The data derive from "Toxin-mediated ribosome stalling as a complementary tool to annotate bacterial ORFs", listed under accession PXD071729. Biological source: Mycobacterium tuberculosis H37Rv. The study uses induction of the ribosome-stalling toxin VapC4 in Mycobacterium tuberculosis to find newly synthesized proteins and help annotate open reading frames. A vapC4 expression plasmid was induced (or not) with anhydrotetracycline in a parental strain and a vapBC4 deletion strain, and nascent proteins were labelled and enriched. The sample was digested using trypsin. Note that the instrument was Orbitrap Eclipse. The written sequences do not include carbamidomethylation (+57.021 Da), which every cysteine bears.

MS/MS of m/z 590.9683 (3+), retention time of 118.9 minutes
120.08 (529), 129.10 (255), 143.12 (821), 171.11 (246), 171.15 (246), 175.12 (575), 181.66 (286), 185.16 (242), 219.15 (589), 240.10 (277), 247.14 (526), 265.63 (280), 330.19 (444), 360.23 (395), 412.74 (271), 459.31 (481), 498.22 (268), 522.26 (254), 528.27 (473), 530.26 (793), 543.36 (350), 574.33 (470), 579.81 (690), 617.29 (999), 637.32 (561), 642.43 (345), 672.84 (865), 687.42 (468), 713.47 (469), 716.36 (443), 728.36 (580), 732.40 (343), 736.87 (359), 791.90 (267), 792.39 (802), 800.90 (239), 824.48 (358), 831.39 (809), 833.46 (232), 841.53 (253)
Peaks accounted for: 175.12 [y1+] | 459.31 [y4+] | 574.33 [y5+] | 687.42 [y6+] | 412.74 [y7++] | 579.81 [y10++] | 637.32 [y11++] | 672.84 [y12++] | 736.87 [y13++] | 800.90 [y14++] | 171.11 [b2+] | 728.36 [y13-NH3++] | 791.90 [y14-H2O++] | 792.39 [y14-NH3++] | 143.12 [a2+]
Candidate sequences:
1) AVQQADGSW(+3.99)HIDGVKR	85%
Monoisotopic mass: 1769.8809 Da
Matched intensity: 42%
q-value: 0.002
Protein: Broad-specificity linear acyl-CoA dehydrogenase FadE5 (fadE5, O53666)
Measured neutral mass: 1769.883 Da
Order not fixed by the main ion series: A1-V2, G7-W9, G13-K15